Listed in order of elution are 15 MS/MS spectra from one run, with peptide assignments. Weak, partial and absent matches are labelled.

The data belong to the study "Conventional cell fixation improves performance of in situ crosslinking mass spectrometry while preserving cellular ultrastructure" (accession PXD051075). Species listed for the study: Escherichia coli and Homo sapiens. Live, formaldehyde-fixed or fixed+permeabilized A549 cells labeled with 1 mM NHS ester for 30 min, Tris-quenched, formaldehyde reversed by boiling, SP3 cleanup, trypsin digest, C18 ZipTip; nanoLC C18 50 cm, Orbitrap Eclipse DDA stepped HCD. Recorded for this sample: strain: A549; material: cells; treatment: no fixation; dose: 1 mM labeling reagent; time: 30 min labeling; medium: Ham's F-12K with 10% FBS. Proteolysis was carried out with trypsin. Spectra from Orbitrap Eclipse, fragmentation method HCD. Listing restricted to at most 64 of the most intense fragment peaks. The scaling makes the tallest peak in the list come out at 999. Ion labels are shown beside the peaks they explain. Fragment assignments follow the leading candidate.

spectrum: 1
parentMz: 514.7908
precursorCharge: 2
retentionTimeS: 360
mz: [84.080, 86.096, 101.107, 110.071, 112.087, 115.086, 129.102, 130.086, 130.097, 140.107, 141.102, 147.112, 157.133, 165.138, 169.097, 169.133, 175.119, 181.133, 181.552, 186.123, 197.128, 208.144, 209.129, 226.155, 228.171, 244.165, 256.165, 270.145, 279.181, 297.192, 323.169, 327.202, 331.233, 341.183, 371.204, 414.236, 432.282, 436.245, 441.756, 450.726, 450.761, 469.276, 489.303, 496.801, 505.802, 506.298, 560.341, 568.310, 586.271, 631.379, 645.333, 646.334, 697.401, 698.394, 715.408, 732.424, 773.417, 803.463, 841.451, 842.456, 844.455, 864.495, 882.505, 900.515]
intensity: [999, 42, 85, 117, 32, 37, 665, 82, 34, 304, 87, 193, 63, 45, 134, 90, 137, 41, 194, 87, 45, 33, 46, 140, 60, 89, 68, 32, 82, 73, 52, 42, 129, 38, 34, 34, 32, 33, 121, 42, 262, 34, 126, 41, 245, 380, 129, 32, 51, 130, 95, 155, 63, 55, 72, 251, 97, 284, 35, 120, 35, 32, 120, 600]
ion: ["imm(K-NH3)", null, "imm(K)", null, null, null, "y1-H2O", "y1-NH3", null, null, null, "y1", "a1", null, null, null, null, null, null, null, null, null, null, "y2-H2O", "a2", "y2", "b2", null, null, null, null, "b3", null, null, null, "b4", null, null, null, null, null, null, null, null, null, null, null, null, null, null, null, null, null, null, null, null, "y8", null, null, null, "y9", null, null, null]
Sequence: K[Propionyl]AASGEGKPK (0.40)

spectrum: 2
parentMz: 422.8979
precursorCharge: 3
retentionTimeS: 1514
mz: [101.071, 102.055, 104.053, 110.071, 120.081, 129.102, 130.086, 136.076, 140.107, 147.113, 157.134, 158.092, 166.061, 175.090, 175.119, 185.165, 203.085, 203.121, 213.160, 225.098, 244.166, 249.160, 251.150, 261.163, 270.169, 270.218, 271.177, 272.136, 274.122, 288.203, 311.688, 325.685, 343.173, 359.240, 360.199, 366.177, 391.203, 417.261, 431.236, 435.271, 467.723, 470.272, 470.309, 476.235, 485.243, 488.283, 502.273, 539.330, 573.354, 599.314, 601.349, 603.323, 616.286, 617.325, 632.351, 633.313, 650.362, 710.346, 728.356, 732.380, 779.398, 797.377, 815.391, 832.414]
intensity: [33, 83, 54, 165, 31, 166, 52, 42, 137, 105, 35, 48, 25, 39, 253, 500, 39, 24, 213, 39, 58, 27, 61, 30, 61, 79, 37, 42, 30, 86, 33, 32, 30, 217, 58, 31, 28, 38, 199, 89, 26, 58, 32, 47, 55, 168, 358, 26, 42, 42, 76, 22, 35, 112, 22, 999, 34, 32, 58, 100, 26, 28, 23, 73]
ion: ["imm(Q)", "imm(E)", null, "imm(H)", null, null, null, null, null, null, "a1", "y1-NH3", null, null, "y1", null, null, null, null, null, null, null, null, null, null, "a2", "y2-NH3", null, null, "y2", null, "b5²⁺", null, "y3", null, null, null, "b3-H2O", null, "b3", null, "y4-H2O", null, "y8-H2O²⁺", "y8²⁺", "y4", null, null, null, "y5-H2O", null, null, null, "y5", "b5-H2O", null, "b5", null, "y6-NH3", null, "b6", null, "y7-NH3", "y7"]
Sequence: K[Propionyl]IHSQEEALR (0.85)
Taxon: Homo sapiens

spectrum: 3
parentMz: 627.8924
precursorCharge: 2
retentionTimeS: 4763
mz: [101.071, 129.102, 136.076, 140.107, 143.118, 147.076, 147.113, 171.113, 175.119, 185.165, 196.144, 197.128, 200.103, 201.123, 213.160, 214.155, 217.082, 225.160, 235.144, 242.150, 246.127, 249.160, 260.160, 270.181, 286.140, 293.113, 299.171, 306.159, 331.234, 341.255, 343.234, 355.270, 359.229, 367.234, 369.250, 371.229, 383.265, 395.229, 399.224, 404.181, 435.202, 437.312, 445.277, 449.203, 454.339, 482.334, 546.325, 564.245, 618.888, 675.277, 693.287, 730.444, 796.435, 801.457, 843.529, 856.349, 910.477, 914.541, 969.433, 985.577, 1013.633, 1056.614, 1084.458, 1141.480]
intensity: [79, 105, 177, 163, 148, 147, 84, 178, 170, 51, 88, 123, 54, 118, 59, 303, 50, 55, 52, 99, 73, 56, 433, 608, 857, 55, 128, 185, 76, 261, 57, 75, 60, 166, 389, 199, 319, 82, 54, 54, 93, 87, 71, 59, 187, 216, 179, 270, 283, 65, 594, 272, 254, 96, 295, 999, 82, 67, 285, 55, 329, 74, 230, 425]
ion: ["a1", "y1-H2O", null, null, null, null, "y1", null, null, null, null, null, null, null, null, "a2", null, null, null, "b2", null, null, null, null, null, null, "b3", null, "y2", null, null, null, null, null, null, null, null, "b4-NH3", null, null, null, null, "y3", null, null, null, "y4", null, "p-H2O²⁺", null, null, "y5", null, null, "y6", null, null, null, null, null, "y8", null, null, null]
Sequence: QIGIIK[Propionyl]TNK[Propionyl]K (0.90)

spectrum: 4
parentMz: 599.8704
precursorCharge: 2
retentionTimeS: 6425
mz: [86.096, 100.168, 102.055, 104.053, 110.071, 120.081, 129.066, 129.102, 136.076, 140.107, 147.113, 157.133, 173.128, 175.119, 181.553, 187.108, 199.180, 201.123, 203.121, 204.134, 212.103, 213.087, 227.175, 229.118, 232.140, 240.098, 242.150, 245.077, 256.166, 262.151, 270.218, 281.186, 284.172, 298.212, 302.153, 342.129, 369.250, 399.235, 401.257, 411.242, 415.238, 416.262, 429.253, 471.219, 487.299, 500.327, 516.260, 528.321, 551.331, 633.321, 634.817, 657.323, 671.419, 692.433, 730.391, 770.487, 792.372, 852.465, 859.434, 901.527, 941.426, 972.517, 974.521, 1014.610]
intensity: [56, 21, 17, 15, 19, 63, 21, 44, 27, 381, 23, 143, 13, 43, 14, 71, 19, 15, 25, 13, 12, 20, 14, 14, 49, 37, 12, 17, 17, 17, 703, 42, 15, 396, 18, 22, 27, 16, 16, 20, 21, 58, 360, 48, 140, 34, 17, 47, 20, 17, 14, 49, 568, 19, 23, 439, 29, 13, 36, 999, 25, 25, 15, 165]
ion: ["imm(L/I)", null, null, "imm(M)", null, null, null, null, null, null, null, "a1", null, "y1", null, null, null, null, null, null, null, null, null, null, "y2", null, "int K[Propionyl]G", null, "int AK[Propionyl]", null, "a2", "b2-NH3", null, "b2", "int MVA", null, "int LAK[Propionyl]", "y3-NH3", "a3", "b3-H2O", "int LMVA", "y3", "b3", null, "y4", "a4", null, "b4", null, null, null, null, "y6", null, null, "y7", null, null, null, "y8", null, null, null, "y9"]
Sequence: K[Propionyl]LMVALAK[Propionyl]GR (0.90)

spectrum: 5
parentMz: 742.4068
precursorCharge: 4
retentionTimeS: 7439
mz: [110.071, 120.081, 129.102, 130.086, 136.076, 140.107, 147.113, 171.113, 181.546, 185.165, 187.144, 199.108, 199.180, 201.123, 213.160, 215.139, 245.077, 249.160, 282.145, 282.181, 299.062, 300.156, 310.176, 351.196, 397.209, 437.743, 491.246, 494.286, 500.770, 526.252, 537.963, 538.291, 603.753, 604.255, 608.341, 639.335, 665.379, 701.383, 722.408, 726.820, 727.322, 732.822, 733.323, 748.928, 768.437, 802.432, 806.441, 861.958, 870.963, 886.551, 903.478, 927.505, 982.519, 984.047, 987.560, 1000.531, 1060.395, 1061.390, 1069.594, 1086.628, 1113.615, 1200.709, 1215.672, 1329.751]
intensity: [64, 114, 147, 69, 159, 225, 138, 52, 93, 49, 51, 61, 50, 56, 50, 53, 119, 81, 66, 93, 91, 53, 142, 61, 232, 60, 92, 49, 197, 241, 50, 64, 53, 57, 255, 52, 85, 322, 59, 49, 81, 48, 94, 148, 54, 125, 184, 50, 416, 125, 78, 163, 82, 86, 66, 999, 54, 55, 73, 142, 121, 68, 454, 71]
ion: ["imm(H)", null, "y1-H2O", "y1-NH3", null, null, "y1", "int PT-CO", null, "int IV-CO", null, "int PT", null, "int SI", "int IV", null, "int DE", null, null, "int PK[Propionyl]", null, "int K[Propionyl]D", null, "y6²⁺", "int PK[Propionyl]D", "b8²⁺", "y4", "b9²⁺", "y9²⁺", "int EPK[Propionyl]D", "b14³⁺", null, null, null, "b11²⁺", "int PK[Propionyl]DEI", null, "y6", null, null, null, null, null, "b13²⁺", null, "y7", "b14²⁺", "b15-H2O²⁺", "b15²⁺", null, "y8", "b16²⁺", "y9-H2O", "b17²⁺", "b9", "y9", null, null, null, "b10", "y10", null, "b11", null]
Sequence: KPLPDHVSIVEPK[Propionyl]DEILPTTPISEQK (0.90)
Taxon: Homo sapiens

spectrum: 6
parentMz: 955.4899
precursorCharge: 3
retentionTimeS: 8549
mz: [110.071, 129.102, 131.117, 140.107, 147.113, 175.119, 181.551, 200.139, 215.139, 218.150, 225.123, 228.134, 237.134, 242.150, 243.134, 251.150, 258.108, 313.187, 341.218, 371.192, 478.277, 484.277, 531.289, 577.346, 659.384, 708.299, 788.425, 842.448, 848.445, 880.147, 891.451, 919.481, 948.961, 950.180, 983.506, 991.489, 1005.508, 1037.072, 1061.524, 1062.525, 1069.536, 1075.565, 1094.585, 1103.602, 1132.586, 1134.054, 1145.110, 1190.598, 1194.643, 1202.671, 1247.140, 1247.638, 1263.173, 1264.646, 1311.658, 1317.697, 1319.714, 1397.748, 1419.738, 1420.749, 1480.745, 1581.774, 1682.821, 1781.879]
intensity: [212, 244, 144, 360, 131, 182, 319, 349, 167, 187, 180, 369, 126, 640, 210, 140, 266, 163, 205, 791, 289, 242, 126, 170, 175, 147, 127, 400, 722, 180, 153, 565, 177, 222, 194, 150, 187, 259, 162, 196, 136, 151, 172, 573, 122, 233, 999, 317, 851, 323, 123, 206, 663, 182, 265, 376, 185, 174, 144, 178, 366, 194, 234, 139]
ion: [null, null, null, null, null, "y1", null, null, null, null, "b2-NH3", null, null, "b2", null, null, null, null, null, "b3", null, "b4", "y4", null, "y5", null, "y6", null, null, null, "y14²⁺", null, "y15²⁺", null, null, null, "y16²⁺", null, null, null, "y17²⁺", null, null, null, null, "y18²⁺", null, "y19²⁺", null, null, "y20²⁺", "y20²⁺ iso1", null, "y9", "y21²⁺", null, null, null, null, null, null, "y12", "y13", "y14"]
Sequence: IQEIIEQLDVTTSEYEK[Propionyl]EKLNER isolated at M+1 (0.90)
Taxon: Homo sapiens

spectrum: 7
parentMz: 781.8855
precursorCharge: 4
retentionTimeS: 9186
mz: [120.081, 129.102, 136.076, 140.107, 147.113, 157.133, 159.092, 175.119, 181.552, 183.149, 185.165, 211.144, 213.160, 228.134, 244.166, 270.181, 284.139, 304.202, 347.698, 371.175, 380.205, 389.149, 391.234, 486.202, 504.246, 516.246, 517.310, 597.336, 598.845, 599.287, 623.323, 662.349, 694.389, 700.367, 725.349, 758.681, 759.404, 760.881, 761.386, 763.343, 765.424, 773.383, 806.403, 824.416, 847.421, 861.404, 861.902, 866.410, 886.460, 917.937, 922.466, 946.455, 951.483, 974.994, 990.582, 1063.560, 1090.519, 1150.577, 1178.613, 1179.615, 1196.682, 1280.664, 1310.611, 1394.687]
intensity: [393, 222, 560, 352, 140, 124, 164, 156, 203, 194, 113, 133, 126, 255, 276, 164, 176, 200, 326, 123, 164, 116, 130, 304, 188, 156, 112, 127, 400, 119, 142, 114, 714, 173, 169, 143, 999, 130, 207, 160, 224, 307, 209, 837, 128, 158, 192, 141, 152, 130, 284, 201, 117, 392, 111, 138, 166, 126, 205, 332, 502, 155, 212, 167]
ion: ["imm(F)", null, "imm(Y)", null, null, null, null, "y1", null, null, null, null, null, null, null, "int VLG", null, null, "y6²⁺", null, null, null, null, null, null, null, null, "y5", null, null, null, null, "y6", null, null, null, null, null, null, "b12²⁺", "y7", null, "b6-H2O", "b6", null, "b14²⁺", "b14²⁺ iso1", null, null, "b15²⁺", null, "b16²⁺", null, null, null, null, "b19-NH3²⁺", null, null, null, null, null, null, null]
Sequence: HQC[Carbamidomethyl]VK[Carboxymethyl]LNDGHFMPVLGFGTYAPPEVPR (0.35)

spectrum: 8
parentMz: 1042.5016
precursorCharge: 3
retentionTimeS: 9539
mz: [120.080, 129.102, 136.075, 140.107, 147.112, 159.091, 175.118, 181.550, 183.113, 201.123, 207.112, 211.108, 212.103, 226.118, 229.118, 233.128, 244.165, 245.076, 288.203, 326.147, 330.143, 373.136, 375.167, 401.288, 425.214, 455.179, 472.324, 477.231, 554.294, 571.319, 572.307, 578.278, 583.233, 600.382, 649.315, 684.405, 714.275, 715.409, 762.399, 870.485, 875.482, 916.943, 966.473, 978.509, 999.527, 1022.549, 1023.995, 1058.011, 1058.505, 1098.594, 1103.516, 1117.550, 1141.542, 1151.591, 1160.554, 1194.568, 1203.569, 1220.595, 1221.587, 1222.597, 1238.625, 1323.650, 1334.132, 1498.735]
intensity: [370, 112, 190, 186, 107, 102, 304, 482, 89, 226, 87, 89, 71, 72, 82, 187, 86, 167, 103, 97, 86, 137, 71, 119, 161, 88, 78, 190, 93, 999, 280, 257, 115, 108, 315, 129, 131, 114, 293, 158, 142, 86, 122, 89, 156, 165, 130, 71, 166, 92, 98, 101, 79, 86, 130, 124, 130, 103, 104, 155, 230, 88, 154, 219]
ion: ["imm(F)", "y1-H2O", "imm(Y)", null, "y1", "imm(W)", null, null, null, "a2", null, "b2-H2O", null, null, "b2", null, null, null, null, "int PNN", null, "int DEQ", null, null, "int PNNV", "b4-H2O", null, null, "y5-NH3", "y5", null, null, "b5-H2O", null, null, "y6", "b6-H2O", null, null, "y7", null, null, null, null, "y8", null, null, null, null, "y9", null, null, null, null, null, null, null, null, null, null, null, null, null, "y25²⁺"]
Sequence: EVDEQMLN[Deamidated]VQNKNSSYFVEWIPNNVK (0.30); EVDEQMLNVQNKN[Deamidated]SSYFVEWIPNNVK (0.25); EVDEQMLNVQN[Deamidated]KNSSYFVEWIPNNVK (0.25)

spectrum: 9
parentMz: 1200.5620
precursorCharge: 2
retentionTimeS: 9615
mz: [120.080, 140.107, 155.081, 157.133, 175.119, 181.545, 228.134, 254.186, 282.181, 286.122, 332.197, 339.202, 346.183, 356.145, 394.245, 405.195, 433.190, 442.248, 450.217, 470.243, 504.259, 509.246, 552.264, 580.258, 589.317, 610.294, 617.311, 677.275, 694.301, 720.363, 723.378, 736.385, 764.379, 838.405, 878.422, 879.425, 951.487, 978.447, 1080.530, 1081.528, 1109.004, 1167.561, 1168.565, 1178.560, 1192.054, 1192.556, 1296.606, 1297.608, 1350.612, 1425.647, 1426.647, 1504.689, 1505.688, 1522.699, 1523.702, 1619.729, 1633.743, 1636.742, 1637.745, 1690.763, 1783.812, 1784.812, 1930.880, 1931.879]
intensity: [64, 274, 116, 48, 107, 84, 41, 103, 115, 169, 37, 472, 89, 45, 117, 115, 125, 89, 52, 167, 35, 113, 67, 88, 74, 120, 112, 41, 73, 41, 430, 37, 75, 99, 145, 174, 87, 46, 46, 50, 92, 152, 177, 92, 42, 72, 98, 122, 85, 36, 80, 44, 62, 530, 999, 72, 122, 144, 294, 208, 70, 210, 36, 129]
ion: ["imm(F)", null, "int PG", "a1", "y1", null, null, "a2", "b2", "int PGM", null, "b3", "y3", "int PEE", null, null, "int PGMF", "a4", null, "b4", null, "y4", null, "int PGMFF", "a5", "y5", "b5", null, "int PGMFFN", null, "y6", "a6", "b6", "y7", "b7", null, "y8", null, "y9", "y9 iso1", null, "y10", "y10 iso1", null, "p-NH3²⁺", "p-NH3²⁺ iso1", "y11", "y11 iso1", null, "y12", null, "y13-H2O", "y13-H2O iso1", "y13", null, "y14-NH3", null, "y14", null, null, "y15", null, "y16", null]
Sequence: K[Propionyl]PGMFFNPEESELDLTYGNR (0.90)
Taxon: Homo sapiens

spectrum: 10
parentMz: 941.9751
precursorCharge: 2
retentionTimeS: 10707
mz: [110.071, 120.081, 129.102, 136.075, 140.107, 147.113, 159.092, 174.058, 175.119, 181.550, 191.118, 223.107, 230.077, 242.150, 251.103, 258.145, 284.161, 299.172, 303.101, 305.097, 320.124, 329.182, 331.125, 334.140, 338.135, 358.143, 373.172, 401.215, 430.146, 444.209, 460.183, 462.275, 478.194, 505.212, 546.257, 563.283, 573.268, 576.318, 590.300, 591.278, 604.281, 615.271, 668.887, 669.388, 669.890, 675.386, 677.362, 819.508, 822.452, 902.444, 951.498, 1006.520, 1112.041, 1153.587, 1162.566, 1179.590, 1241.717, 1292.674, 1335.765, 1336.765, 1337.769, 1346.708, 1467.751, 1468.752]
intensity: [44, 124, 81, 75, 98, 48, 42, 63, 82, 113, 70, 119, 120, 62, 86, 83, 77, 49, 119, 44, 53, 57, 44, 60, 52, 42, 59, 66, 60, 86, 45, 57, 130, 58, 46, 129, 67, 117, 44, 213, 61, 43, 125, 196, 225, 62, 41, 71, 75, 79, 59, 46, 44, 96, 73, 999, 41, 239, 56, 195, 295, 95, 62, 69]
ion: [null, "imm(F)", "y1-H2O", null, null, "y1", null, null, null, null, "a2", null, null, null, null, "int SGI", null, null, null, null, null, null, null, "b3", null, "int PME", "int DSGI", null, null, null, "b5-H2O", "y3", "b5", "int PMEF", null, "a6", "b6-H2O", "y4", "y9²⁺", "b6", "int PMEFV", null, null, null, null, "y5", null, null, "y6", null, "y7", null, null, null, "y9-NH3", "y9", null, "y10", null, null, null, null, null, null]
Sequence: AFDSGIIPMEFVNK[Propionyl]MK (0.85)
Taxon: Homo sapiens

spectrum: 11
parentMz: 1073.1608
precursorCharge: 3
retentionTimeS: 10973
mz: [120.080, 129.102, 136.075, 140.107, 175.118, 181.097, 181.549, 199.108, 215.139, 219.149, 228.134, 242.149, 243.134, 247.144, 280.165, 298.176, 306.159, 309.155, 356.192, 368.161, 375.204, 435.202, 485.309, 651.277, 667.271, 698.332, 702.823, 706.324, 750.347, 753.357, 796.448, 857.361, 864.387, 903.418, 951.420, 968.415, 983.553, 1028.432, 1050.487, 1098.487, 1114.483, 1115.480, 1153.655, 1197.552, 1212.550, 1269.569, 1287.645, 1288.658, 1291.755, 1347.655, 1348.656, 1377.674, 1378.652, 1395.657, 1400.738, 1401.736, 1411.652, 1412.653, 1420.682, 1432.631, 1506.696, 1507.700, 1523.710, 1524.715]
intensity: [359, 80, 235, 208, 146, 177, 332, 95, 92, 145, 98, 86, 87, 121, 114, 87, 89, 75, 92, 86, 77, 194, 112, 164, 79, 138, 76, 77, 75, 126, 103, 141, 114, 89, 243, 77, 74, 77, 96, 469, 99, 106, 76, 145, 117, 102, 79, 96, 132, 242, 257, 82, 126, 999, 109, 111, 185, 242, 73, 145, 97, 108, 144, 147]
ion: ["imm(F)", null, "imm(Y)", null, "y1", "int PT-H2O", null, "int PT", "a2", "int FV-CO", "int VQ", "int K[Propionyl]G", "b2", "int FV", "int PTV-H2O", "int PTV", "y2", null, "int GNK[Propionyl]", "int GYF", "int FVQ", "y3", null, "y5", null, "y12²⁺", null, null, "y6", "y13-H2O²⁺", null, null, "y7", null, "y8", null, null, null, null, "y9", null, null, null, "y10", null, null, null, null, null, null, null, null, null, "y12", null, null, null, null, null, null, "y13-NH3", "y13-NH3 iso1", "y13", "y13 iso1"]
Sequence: LEC[Carbamidomethyl]GGGPW[Oxidation]GNK[Propionyl]GYFVQPTVFSNVTDEMR (0.30)

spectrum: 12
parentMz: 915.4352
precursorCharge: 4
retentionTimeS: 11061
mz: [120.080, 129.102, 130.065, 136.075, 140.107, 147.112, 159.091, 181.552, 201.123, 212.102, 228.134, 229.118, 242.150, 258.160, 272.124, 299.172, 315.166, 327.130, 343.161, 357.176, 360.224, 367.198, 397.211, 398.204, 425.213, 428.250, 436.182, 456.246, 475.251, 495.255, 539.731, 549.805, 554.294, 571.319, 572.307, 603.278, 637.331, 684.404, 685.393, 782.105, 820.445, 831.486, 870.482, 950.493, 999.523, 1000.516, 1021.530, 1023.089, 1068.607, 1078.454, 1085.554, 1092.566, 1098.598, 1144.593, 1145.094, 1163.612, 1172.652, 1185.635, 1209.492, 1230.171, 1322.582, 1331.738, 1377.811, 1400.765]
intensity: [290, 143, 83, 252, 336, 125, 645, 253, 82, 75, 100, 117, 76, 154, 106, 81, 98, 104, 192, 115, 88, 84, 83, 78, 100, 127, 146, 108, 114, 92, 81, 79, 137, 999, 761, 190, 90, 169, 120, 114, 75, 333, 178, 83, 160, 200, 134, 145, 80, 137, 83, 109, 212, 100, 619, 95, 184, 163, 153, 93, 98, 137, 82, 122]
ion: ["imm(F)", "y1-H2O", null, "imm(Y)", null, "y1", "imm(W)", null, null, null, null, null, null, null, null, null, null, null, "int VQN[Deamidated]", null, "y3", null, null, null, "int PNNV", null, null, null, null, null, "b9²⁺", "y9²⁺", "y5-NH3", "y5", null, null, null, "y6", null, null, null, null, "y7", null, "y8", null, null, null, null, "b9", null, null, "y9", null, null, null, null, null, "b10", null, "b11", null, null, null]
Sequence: MSMKEVDEQMLNVQN[Deamidated]K[Propionyl]NSSYFVEWIPNNVK (0.15); MSMKEVDEQMLNVQNK[Propionyl]N[Deamidated]SSYFVEWIPNNVK (0.10); MSMKEVDEQMLN[Deamidated]VQNK[Propionyl]NSSYFVEWIPNNVK (0.10)

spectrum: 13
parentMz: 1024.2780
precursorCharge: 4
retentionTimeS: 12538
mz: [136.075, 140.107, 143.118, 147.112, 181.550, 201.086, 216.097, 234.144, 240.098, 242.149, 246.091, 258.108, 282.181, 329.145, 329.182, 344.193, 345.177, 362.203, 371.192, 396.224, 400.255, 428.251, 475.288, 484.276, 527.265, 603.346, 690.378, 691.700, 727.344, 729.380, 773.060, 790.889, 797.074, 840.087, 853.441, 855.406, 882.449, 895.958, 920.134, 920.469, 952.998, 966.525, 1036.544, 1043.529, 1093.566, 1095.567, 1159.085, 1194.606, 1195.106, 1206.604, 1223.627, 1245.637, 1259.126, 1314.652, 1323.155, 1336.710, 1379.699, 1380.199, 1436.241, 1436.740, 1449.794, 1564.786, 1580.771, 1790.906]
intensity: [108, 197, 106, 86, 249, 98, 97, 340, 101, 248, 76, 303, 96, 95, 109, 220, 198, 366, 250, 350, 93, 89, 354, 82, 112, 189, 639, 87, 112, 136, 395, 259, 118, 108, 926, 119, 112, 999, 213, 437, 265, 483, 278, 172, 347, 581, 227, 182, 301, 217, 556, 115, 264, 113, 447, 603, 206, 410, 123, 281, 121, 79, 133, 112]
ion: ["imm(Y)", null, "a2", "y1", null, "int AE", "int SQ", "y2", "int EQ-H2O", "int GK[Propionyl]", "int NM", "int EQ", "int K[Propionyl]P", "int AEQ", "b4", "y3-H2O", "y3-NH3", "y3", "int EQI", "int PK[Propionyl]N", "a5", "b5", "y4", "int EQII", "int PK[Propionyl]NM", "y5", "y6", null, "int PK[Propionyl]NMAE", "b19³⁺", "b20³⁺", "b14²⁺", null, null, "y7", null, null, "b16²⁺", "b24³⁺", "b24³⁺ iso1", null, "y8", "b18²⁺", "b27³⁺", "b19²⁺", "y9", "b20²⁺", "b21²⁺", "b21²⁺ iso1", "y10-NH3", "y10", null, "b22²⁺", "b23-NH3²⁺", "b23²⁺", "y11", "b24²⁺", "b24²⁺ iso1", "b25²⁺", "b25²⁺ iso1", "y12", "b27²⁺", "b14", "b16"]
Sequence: GITGVEDKESWHGK[Propionyl]PLPK[Propionyl]NMAEQIIQEIYSQIQSK (0.60); GITGVEDK[Propionyl]ESWHGKPLPK[Propionyl]NMAEQIIQEIYSQIQSK (0.30)
Taxon: Homo sapiens

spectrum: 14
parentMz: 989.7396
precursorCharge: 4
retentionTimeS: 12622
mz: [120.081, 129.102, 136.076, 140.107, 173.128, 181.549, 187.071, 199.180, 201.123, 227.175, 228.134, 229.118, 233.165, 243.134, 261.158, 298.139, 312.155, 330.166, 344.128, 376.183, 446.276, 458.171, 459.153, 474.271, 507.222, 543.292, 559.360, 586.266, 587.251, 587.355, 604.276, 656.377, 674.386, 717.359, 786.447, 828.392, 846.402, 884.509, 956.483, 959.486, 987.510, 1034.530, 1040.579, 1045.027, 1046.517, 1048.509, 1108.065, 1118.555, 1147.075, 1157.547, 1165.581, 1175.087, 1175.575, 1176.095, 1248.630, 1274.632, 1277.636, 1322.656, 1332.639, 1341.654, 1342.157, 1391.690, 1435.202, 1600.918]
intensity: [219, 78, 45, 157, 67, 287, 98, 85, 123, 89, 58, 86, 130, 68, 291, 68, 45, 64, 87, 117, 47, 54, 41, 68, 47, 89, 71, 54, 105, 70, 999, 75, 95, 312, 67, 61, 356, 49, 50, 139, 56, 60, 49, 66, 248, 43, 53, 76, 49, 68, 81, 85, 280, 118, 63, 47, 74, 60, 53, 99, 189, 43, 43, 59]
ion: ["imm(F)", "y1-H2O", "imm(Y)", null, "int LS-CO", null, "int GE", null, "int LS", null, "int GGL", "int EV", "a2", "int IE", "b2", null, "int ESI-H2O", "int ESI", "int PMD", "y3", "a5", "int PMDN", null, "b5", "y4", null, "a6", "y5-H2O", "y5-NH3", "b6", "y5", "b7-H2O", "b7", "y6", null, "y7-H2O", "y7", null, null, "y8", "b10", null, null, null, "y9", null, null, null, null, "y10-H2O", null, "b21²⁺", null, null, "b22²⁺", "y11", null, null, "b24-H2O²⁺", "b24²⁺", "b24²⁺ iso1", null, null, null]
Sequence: IFVGGLSPDTPEEK[Propionyl]IREYFGGFGEVESIELPMDNK (0.30)

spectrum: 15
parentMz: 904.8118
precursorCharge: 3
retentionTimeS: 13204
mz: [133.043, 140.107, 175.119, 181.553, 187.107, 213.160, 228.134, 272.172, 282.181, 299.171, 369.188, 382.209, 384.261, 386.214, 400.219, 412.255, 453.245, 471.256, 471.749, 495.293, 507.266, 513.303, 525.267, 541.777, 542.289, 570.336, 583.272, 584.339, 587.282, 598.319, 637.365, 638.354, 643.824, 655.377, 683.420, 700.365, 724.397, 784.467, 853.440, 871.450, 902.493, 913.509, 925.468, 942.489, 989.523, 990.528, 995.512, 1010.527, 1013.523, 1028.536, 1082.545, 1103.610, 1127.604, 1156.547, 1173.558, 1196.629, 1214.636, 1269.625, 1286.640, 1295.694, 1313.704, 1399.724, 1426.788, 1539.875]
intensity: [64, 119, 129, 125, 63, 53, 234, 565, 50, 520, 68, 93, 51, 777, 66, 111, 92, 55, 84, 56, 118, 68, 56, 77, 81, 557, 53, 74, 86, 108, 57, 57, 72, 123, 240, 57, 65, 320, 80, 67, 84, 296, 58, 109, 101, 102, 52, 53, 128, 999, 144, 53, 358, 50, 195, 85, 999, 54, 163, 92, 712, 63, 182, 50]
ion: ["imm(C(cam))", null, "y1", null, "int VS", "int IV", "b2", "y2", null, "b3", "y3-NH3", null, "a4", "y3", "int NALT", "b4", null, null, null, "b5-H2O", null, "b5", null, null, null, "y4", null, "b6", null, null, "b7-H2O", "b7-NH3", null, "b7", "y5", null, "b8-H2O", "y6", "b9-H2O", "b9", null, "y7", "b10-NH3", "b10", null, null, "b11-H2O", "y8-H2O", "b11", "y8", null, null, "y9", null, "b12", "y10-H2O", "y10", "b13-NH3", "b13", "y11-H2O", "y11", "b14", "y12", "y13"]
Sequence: INALTAASEAAC[Carbamidomethyl]LIVSVDETIK[Propionyl]NPR (0.90)
Taxon: Homo sapiens